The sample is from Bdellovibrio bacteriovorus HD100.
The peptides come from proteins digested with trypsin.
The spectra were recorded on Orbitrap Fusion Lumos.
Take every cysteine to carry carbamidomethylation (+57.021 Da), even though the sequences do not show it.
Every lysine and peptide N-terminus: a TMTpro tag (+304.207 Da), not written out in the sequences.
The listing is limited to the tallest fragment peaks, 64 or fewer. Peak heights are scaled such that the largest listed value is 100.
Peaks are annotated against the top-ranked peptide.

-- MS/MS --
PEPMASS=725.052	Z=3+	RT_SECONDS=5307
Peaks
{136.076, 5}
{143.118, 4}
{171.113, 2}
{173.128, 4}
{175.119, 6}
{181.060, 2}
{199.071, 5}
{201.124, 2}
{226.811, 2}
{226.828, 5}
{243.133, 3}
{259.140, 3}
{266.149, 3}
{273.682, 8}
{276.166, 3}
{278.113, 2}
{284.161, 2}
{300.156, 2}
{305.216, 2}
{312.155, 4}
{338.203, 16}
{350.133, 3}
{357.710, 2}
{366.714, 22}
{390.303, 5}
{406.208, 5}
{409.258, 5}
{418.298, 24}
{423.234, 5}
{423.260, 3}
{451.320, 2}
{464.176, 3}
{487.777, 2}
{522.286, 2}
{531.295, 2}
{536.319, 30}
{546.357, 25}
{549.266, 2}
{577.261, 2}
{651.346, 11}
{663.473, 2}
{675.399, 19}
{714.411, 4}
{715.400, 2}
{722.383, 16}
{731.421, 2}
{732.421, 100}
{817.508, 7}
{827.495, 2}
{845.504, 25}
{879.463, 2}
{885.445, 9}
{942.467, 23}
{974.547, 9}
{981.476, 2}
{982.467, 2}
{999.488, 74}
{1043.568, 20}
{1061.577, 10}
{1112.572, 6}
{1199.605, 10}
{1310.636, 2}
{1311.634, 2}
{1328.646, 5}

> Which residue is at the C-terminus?
Arginine (R)

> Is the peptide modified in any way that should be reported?
None.

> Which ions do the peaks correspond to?
imm Y 136.076
GI-CO internal 143.118
GI internal 171.113
SL-CO internal 173.128
y1+ 175.119
SL internal 201.124
IE internal 243.133
y2-NH3+ 259.140
y2+ 276.166
GGY internal 278.113
EGI internal 300.156
tag ion 305.216
YAD internal 350.133
a1+ 390.303
y3-NH3+ 406.208
b1+ 418.298
y3+ 423.234
y4+ 536.319
b2+ 546.357
y5+ 651.346
b3+ 675.399
b4-H2O+ 714.411
b4-NH3+ 715.400
y6+ 722.383
b4+ 732.421
a5+ 817.508
b5-H2O+ 827.495
b5+ 845.504
y7+ 885.445
y8+ 942.467
b6+ 974.547
y9-H2O+ 981.476
y9-NH3+ 982.467
y9+ 999.488
b7-H2O+ 1043.568
b7+ 1061.577
y10+ 1112.572
y11+ 1199.605
y12-H2O+ 1310.636
y12-H2O+ isotope 1311.634
y12+ 1328.646

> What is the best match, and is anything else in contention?
IQEGIESLGGYADIFTR 99%

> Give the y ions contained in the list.
y1, y2, y3, y4, y5, y6, y7, y8, y9, y10, y11 and y12.

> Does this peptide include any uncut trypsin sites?
None were missed.

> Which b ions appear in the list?
b1, b2, b3, b4, b5, b6 and b7.